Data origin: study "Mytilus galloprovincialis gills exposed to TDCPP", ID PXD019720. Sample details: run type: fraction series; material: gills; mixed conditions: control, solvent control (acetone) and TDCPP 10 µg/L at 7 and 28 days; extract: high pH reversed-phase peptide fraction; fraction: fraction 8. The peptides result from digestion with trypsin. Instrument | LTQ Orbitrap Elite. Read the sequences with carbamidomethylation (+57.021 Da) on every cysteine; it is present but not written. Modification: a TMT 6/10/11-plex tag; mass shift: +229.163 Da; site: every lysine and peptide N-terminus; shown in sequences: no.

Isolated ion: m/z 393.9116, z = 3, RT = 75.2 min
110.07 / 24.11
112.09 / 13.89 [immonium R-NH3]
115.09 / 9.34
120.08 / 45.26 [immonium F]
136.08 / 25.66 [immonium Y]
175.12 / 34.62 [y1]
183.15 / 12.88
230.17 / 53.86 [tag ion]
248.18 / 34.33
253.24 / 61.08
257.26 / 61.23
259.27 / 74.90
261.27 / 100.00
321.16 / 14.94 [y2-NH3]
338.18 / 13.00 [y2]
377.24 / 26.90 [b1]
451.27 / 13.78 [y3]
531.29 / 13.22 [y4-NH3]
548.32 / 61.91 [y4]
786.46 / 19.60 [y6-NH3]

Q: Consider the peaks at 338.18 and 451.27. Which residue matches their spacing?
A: Peak-to-peak difference 113.09; matches leucine or isoleucine (L/I), residue mass 113.08.

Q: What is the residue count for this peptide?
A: Length: 7 residues.

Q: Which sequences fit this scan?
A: FVRPIYR, 0.99